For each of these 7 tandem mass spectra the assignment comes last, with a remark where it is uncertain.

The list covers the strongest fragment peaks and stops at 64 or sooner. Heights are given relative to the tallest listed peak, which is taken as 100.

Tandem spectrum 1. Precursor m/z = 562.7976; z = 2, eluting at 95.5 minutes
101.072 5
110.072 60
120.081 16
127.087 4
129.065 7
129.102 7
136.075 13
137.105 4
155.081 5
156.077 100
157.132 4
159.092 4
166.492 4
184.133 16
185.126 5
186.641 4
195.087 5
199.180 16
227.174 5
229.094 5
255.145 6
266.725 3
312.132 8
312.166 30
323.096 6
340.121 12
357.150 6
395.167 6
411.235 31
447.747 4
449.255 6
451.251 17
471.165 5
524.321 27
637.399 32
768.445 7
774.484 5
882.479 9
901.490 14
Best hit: AGNNMLLVGVH (prob. 0.99)
Modifications: none
Protein's organism: Homo sapiens
Stretches of unproven order: A1-G2
Ion assignments:
| m/z | ion |
|---|---|
| 101.072 | a2 |
| 110.072 | imm. H |
| 129.065 | b2 |
| 156.077 | y1 |
| 199.180 | int. LL-CO |
| 227.174 | int. LL |
| 229.094 | int. NN |
| 255.145 | y2 |
| 312.166 | y3 |
| 340.121 | b4-NH3 |
| 357.150 | b4 |
| 411.235 | y4 |
| 471.165 | b5-NH3 |
| 524.321 | y5 |
| 637.399 | y6 |
| 768.445 | y7 |
| 882.479 | y8 |

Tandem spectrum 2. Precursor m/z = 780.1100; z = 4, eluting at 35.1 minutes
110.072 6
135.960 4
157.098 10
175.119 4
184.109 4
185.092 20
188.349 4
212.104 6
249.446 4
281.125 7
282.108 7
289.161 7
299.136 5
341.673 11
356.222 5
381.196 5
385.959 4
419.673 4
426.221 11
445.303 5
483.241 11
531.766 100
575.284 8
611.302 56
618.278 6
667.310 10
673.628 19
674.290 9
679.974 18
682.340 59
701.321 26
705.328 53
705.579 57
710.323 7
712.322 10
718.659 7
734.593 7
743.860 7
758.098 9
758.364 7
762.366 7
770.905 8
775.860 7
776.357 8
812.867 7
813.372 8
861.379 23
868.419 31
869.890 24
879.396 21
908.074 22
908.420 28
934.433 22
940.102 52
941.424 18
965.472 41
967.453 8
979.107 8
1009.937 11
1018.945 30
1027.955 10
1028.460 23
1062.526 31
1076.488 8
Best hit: SPNPPSTHFASQNQHSYSSPPWAGQHNR as its M+1 isotope (prob. 0.80)
Ion assignments:
| m/z | ion |
|---|---|
| 110.072 | imm. H |
| 157.098 | a2 |
| 175.119 | y1 |
| 184.109 | int. PN-CO |
| 185.092 | b2 |
| 212.104 | int. PN |
| 281.125 | b3-H2O |
| 282.108 | b3-NH3 |
| 289.161 | y2 |
| 299.136 | b3 |
| 341.673 | y6^2 |
| 381.196 | int. PPW |
| 426.221 | y3 |
| 483.241 | y8^2 |
| 531.766 | y9^2 |
| 575.284 | y10^2 |
| 611.302 | y5 |
| 682.340 | y6 |
| 705.328 | y25^4 |
| 705.579 | y25^4 M+1 |
| 758.098 | y27^4 |
| 868.419 | y7 |
| 940.102 | y25^3 |
| 965.472 | y8 |
| 1018.945 | b19-H2O^2 |
| 1027.955 | b19^2 |
| 1028.460 | b19^2 M+1 |
| 1062.526 | y9 |
| 1076.488 | b20^2 |

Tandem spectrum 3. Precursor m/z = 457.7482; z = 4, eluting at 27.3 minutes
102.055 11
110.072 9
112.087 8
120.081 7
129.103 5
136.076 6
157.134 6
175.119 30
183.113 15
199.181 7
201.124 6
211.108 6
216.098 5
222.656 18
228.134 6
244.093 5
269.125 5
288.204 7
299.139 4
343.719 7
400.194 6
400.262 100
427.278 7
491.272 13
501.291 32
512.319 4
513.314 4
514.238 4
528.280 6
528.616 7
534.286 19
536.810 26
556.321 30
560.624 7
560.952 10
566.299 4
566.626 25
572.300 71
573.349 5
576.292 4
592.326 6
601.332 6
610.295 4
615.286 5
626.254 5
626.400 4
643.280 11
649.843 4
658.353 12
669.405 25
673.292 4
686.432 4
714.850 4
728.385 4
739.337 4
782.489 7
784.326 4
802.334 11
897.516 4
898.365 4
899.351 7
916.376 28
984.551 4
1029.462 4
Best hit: LNERNEASDLLERLR (prob. 0.99)
Modifications: none
Protein's organism: Homo sapiens
Stretches of unproven order: S8-D9
Ion assignments:
| m/z | ion |
|---|---|
| 102.055 | imm. E |
| 112.087 | imm. R-NH3 |
| 175.119 | y1 |
| 211.108 | b2-NH3 |
| 216.098 | int. NE-CO |
| 222.656 | y3^2 |
| 228.134 | b2 |
| 244.093 | int. NE |
| 288.204 | y2 |
| 343.719 | y5^2 |
| 400.194 | int. NER |
| 400.262 | y6^2 |
| 427.278 | y3-NH3 |
| 491.272 | y12^3 |
| 501.291 | y8^2 |
| 512.319 | int. LLER |
| 514.238 | int. NERN |
| 534.286 | y13^3 |
| 536.810 | y9^2 |
| 556.321 | y4-NH3 |
| 572.300 | y14^3 |
| 573.349 | y4 |
| 592.326 | y10-H2O^2 |
| 601.332 | y10^2 |
| 610.295 | b5-NH3 |
| 649.843 | y11-NH3^2 |
| 658.353 | y11^2 |
| 669.405 | y5-NH3 |
| 686.432 | y5 |
| 739.337 | b6-NH3 |
| 782.489 | y6-NH3 |
| 897.516 | y7-NH3 |
| 984.551 | y8-NH3 |
| 1029.462 | b9 |

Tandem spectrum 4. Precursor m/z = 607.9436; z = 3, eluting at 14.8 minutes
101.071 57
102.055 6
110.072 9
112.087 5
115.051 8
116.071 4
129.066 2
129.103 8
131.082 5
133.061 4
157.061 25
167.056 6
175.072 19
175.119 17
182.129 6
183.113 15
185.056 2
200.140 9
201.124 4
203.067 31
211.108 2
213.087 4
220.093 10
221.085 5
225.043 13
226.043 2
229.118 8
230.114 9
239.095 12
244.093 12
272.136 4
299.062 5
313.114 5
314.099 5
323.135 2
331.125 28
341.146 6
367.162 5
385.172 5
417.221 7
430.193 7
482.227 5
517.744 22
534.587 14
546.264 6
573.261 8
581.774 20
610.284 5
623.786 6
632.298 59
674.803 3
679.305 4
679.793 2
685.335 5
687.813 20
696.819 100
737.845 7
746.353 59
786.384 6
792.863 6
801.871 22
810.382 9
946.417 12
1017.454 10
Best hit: SDQVETQAC[+57.0215]TREQNR (prob. 0.99)
Modifications: carbamidomethylation on C9
Protein's organism: Homo sapiens
Stretches of unproven order: S1-D2, C9-R11, Q13-N14
Ion assignments:
| m/z | ion |
|---|---|
| 101.071 | imm. Q |
| 102.055 | imm. E |
| 112.087 | imm. R-NH3 |
| 175.072 | a2 |
| 175.119 | y1 |
| 185.056 | b2-H2O |
| 201.124 | int. VE-CO |
| 203.067 | b2 |
| 211.108 | int. VE-H2O |
| 229.118 | int. VE |
| 230.114 | int. TQ |
| 244.093 | int. DQ |
| 272.136 | y2-NH3 |
| 313.114 | b3-H2O |
| 314.099 | b3-NH3 |
| 331.125 | b3 |
| 417.221 | y3 |
| 430.193 | b4 |
| 482.227 | y7^2 |
| 517.744 | y8^2 |
| 546.264 | y4 |
| 573.261 | y9-NH3^2 |
| 581.774 | y9^2 |
| 623.786 | y10-NH3^2 |
| 632.298 | y10^2 |
| 685.335 | y5-NH3 |
| 687.813 | y11-H2O^2 |
| 696.819 | y11^2 |
| 737.845 | y12-NH3^2 |
| 746.353 | y12^2 |
| 786.384 | y6-NH3 |
| 801.871 | y13-NH3^2 |
| 810.382 | y13^2 |
| 946.417 | y7-NH3 |
| 1017.454 | y8-NH3 |

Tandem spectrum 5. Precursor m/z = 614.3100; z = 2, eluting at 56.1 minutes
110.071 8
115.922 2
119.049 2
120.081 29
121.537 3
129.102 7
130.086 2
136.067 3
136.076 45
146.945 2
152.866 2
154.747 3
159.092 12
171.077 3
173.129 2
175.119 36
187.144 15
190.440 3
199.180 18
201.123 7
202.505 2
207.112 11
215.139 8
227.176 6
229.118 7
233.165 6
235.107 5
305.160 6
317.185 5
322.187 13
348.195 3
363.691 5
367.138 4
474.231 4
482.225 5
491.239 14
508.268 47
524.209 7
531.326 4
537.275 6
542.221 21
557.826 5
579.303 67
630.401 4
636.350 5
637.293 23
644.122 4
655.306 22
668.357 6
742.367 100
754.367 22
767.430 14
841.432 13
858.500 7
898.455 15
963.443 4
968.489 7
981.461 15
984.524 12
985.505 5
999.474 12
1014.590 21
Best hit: [+42.0106]-VTSGVYAWFR (prob. 0.99)
Modifications: acetylation on the N-terminus
Protein's organism: Homo sapiens
Stretches of unproven order: V1-S3
Ion assignments:
| m/z | ion |
|---|---|
| 120.081 | imm. F |
| 136.076 | imm. Y |
| 159.092 | imm. W |
| 175.119 | y1 |
| 207.112 | int. YA-CO |
| 215.139 | a2 |
| 235.107 | int. YA |
| 305.160 | y2-NH3 |
| 322.187 | y2 |
| 491.239 | y3-NH3 |
| 508.268 | y3 |
| 579.303 | y4 |
| 742.367 | y5 |
| 841.432 | y6 |
| 898.455 | y7 |

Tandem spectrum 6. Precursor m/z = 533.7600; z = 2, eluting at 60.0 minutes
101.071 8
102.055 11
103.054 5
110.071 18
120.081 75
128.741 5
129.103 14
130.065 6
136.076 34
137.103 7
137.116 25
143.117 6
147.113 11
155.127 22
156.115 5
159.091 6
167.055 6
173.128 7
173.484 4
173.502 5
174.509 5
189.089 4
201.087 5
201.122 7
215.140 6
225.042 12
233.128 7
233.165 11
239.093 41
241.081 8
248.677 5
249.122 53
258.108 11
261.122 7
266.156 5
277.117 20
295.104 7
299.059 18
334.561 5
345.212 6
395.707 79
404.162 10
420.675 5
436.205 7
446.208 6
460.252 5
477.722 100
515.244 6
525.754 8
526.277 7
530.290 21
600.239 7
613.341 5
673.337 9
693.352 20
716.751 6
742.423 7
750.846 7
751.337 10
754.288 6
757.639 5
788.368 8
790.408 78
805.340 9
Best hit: YLPC[+57.0215]HYLT (prob. 0.60); alternatively FEPYANPTK (prob. 0.10)
Ion assignments (top candidate):
| m/z | ion |
|---|---|
| 102.055 | y1-H2O |
| 110.071 | imm. H |
| 136.076 | imm. Y |
| 215.140 | y2-H2O |

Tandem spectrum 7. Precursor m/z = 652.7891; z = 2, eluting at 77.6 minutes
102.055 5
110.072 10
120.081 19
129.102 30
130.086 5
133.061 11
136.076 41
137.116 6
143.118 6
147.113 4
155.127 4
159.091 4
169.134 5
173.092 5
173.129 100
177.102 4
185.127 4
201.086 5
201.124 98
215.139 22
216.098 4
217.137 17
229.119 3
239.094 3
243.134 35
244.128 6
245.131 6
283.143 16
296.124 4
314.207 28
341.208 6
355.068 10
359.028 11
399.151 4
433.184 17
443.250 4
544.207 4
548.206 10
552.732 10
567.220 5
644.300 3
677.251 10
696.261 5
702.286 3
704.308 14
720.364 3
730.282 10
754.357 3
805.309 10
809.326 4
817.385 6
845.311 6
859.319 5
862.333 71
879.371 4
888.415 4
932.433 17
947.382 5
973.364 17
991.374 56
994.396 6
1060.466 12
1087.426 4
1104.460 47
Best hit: SLLEGQEDHYN (prob. 0.99)
Modifications: none
Protein's organism: Homo sapiens
Stretches of unproven order: S1-L2
Ion assignments:
| m/z | ion |
|---|---|
| 102.055 | imm. E |
| 110.072 | imm. H |
| 133.061 | y1 |
| 136.076 | imm. Y |
| 173.129 | a2 |
| 201.124 | b2 |
| 215.139 | int. LE-CO |
| 243.134 | int. LE |
| 296.124 | y2 |
| 314.207 | b3 |
| 433.184 | y3 |
| 443.250 | b4 |
| 548.206 | y4 |
| 552.732 | y9^2 |
| 677.251 | y5 |
| 805.309 | y6 |
| 845.311 | y7-NH3 |
| 862.333 | y7 |
| 973.364 | y8-H2O |
| 991.374 | y8 |
| 1087.426 | y9-NH3 |
| 1104.460 | y9 |

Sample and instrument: Taxonomy: Homo sapiens. How were the ions fragmented? By HCD.